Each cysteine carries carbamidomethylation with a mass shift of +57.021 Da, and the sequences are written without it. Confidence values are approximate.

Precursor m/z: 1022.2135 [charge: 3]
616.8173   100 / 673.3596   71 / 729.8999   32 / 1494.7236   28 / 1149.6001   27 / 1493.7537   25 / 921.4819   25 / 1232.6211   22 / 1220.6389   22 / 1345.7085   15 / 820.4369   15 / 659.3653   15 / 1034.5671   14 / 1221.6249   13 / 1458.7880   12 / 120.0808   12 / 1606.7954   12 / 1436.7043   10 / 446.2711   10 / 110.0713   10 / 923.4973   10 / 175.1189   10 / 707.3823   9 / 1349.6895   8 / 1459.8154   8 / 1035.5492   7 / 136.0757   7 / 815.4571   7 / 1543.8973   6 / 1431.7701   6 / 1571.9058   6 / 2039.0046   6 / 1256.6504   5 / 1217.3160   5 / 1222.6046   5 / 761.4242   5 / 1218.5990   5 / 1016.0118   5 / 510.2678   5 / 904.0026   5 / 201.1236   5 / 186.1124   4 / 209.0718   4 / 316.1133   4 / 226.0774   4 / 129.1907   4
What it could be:
#1 QVKVAAAVVFFACQSLLELSCIAVADVR (prob. 0.60)
Precursor neutral mass: 3063.619 Da
Fragment annotation: 120.0808 = imm. F | 175.1189 = y1 | 201.1236 = int. SL | 616.8173 = y11^2 | 673.3596 = y12^2 | 729.8999 = y13^2 | 1232.6211 = y11 | 1345.7085 = y12 | 1458.7880 = y13

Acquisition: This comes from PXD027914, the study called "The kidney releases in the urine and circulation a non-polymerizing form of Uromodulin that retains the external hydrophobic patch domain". Taxon: Homo sapiens. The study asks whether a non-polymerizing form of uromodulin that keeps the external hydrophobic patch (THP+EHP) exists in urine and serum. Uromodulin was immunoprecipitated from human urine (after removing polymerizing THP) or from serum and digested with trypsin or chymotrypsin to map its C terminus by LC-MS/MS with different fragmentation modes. Recorded for this sample: material: urine; method: Orbitrap Exploris 480, FAIMS 3 compensation voltages, 180 min gradient. Enzymatic digestion was performed using trypsin. Fragmentation used: HCD.